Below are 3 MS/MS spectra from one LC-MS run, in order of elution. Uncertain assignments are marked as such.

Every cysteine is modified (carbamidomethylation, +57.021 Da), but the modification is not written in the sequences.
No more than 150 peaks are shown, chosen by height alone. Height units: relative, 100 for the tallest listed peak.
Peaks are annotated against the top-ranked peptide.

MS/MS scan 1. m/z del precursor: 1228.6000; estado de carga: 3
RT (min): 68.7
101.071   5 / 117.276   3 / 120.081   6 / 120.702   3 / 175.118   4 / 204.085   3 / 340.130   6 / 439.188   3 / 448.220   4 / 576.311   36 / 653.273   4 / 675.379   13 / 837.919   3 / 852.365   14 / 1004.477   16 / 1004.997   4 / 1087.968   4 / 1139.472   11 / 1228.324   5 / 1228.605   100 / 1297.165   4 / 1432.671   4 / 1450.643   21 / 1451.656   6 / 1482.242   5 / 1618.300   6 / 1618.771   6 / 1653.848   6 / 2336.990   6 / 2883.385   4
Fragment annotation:
1228.605: prec+++
1450.643: y_13
852.365: y_7
1139.472: y_10
1618.771: y_31++
1618.300: b_32-NH3++
120.081: imm. F
1451.656: y_13 iso1
1482.242: b_29++
101.071: imm. Q
1297.165: y_24++
1432.671: y_13-H2O
175.118: y_1
448.220: b_4
Interpretation: FTQAGSEVSALLGRIPSAVGYQ[Deamidated]PTLATDMGTMQER
Est. probability: 35%
Competing matches: FTQAGSEVSALLGRIPSAVGYQPTLATDMGTMQER selected as M+1, probability 10%; another sequence or form, probability 55%
The 1 Da shift has two readings: isotope or deamidation.

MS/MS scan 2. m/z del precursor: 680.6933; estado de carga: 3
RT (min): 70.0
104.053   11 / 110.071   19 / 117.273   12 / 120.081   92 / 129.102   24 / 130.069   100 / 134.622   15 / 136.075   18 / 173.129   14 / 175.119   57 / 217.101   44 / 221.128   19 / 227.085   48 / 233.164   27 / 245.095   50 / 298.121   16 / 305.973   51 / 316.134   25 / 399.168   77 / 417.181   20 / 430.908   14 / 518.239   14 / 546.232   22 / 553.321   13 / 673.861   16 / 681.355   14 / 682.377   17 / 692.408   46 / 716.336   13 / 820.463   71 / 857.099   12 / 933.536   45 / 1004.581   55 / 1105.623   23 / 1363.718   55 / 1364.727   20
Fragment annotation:
120.081: imm. F
399.168: b_4-H2O
820.463: y_6
175.119: y_1
1004.581: y_8
1363.718: y_12
245.095: b_2
227.085: b_2-H2O
692.408: y_5
933.536: y_7
217.101: a_2
316.134: b_3
1105.623: y_9
546.232: b_5-H2O
417.181: b_4
1364.727: y_12 iso1
682.377: y_12++
673.861: y_12-NH3++
298.121: b_3-H2O
716.336: b_7-H2O
553.321: y_9++
104.053: imm. M
Interpretation: [Acetyl]-MAATFIGNSTAIQELFKR
Est. probability: 85%
Competing matches: another sequence or form, probability 15%
Bonds covered: 10 of 17
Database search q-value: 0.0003

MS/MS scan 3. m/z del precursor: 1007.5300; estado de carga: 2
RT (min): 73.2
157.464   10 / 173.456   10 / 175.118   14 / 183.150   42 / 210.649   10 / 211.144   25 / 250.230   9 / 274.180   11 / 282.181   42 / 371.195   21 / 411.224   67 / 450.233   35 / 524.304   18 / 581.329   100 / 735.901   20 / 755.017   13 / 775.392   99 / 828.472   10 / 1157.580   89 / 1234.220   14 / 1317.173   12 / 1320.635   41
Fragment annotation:
581.329: b_6
775.392: y_7
1157.580: y_11
411.224: b_4
282.181: b_3
183.150: a_2
1320.635: y_12
450.233: y_4
211.144: b_2
371.195: internal-AELG
524.304: b_5
175.118: y_1
Interpretation: [Delta:H(2)C(2)]-AIAELGIYPAVDPLDSTSR
Est. probability: 90%
Bonds covered: 10 of 18
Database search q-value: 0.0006

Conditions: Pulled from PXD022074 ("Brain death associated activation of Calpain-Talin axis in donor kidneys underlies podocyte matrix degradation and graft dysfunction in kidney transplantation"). Source species: Homo sapiens. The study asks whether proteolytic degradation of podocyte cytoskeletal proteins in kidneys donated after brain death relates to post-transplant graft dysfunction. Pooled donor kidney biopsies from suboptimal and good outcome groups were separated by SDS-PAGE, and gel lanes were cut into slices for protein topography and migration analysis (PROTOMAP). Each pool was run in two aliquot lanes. The sample: run type: fraction series; material: kidney cortex biopsy, pooled; fraction: gel slice 13. Digestion was done with trypsin. Instrument for these spectra: Q Exactive HF.